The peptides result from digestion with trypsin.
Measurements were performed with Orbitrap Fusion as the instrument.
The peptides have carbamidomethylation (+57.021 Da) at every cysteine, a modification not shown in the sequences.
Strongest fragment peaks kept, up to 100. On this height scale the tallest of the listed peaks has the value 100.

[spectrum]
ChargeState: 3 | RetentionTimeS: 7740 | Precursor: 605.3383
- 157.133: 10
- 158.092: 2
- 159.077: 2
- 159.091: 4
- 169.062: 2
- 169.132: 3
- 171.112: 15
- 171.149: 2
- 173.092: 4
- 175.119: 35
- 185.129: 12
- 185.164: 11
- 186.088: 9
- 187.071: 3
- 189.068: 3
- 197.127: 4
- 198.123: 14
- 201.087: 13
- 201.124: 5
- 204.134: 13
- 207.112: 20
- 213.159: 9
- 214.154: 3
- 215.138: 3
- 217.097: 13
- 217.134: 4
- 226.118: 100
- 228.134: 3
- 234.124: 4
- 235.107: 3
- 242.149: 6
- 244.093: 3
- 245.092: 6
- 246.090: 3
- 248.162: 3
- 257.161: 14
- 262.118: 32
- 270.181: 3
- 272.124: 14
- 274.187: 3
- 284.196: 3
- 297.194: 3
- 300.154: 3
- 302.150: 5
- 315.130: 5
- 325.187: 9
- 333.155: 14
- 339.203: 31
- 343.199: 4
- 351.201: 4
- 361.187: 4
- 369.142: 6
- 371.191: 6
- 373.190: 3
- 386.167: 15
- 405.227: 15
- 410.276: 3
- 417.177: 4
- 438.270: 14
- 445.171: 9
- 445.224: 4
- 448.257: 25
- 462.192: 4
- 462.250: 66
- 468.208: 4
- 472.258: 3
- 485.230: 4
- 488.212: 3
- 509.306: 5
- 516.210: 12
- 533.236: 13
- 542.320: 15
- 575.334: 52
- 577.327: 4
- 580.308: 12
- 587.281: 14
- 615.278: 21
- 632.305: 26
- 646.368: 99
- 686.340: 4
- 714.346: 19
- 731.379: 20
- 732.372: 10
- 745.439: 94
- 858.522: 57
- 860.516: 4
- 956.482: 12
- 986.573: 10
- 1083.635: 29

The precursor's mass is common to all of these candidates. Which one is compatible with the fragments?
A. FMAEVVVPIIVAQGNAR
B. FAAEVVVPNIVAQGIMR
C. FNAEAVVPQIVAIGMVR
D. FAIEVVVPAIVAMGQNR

Option C. b and y ions matched: 1 for A, 1 for B, 17 for C and 1 for D.

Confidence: 0.99
Fragment ions: {"175.119": "y1", "274.187": "y2", "405.227": "y3", "462.250": "y4", "575.334": "y5", "646.368": "y6", "745.439": "y7", "858.522": "y8", "986.573": "y9", "1083.635": "y10", "542.320": "y10^2", "262.118": "b2", "333.155": "b3", "533.236": "b5", "632.305": "b6", "731.379": "b7", "956.482": "b9", "158.092": "y1-NH3", "257.161": "y2-NH3", "445.224": "y4-NH3", "245.092": "b2-NH3", "445.171": "b4-NH3", "516.210": "b5-NH3", "615.278": "b6-NH3", "714.346": "b7-NH3", "234.124": "a2", "157.133": "internal AI-CO", "169.132": "internal VP-CO", "171.112": "internal AV", "173.092": "internal AE-CO", "185.129": "internal AI", "185.164": "internal IV-CO", "186.088": "internal NA", "189.068": "internal GM", "197.127": "internal VP", "198.123": "internal PQ-CO", "201.087": "internal AE", "213.159": "internal IV", "214.154": "internal QI-CO", "226.118": "internal PQ", "242.149": "internal QI", "270.181": "internal AVV", "272.124": "internal AEA", "284.196": "internal IVA", "300.154": "internal EAV", "302.150": "internal IGM", "315.130": "internal NAE", "325.187": "internal VPQ", "339.203": "internal PQI", "371.191": "internal AEAV", "373.190": "internal AIGM", "386.167": "internal NAEA", "438.270": "internal VPQI", "509.306": "internal PQIVA"}